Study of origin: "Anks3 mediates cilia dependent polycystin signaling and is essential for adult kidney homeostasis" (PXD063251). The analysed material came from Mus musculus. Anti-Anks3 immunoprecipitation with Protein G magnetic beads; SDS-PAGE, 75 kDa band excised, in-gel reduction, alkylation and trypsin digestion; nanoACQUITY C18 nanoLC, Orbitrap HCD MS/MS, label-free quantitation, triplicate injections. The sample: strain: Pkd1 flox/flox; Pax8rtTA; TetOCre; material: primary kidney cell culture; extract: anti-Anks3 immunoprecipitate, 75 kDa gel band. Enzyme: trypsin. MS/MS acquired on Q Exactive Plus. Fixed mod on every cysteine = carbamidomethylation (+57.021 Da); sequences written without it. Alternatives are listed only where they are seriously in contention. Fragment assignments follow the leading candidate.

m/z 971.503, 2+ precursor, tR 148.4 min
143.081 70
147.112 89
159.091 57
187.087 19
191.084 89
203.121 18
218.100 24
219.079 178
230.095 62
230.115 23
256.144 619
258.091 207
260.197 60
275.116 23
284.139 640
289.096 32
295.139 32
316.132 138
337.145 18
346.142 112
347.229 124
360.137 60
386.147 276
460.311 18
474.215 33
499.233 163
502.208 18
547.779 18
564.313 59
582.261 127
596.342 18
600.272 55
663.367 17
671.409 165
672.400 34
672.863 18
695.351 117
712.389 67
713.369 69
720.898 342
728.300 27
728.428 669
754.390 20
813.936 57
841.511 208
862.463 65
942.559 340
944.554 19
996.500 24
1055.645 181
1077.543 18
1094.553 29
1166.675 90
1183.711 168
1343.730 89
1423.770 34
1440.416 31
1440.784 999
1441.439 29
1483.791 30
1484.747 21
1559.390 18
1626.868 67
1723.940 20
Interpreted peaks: 147.112 y1 | 260.197 y2 | 347.229 y3 | 460.311 y4 | 671.409 y6 | 728.428 y7 | 841.511 y8 | 942.559 y9 | 1055.645 y10 | 1183.711 y11 | 1343.730 y12 | 1440.784 y13 | 720.898 y13^2+ | 1626.868 y14 | 813.936 y14^2+ | 862.463 y15^2+ | 219.079 b2 | 316.132 b3 | 502.208 b4 | 1166.675 y11-NH3 | 663.367 y12-H2O^2+ | 1423.770 y13-NH3 | 712.389 y13-NH3^2+ | 191.084 a2 | 474.215 a4 | 230.095 internal-PC-CO | 256.144 internal-PW-CO | 258.091 internal-PC | 284.139 internal-PW | 289.096 internal-CQ | 386.147 internal-PCQ | 499.233 internal-PCQL | 713.369 internal-PCQLTI | 159.091 imm W
Assignment: SMPWPCQLTIGPNLSIK
Certainty: 0.99
Theoretical neutral mass: 1940.9852 Da; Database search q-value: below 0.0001; Taxon: Mus musculus; Precursor neutral mass: 1940.991 Da